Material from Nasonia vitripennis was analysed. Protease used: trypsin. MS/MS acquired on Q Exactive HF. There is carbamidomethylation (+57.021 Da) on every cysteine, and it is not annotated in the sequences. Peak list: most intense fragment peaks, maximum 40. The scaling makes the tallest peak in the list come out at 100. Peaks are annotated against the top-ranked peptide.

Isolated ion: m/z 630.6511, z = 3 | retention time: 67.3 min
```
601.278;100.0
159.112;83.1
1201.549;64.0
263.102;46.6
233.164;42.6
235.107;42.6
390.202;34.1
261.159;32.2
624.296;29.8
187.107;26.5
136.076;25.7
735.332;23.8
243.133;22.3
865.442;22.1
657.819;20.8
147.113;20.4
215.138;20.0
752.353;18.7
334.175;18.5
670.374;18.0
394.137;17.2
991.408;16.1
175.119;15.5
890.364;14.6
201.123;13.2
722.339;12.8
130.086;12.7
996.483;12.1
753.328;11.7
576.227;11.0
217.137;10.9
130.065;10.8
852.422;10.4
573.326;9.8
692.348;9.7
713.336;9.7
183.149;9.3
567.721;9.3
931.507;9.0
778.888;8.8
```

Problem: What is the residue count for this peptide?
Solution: 16 amino acid residues.

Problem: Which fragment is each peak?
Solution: 601.278 (y10++), 159.112 (a2), 1201.549 (y10), 233.164 (int. FL-CO), 390.202 (int. FLE), 261.159 (int. FL), 187.107 (b2), 243.133 (int. LE), 657.819 (y11++), 147.113 (y1), 215.138 (int. LT), 334.175 (b3), 991.408 (y8), 890.364 (y7), 722.339 (y12++), 130.086 (y1-NH3), 852.422 (y14++), 713.336 (y12-H2O++), 778.888 (y13++)

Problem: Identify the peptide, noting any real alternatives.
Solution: SVFLEIPLTHETECSK (0.99)

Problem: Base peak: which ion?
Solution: The ion y10++ accounts for m/z 601.278: the last 10 residues (PLTHETECSK), charge 2+.

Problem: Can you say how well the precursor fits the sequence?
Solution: The calculated m/z comes out at 630.6486, for an error of +3.9 ppm.

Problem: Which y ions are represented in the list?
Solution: y1, y7, y8, y10, y11, y12, y13 and y14.

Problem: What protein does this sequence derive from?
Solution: type I protein arginine methyltransferase (A0A7M7Q787), residues 53 to 68 (other genes whose proteins hold it: 4).